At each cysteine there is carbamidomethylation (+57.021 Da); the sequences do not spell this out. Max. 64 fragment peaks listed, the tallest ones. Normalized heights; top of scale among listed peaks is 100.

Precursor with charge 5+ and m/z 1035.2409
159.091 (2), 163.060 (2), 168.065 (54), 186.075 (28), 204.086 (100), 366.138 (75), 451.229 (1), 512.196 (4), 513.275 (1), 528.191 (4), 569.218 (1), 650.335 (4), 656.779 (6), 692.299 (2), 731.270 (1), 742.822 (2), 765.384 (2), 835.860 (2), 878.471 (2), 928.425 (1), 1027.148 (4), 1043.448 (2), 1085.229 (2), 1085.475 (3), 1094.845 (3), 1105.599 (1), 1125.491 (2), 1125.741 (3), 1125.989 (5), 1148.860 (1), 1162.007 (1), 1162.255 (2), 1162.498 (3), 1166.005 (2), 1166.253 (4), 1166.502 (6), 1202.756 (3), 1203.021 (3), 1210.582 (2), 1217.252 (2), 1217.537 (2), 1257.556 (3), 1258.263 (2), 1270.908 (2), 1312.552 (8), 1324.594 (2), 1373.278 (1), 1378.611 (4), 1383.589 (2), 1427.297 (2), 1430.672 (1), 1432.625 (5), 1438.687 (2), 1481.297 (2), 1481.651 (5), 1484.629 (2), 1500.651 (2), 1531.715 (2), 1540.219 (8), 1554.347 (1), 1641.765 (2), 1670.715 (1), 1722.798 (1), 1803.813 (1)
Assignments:
- y(5), 513.275
- y(6) +H, 650.335
- y(8) +YD, 928.425
- y(9) +D, 1043.448
- y(12) +PGD, 1312.552
- y(12) 2+, 656.779
- y(13) +A, 1383.589
- y(13) 2+, 692.299
- y(14) +T, 1484.629
- y(14) 2+, 742.822
- y(15) +W, 1670.715
- y(15) 2+, 835.860
- b(4), 451.229
- b(8), 765.384
- b(9) +I, 878.471
- b(11) +NL, 1105.599
- HexNAc-2H2O, 168.065
- HexNAc-H2O, 186.075
- HexNAc, 204.086
- HexHexNAc, 366.138
- HexHexNAcFuc, 512.196
- Hex2HexNAc, 528.191
- Y1 3+, 1027.148
- Y2 3+, 1094.845
- Y3 3+, 1148.860
- Y0 2+, 1438.687
- Y1 2+, 1540.219
- Y2 2+, 1641.765
- Y3 2+, 1722.798
- Y4 2+, 1803.813
- imm. W, 159.091
ID: AEIHGGSLIN[+2295.8245]LTWTAPGDDYDHGTAHK
Posterior probability: 0.90
Elemental formula: C214H331N41O106
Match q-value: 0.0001
Precursor neutral mass: 5171.168 Da
Residues the ladder does not order: A1-H4, G5-L8, N10-L11, P16-D18, Y20-D21, G23-K27

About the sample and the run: Proteins were subjected to digestion with trypsin. Fragmentation was carried out by HCD.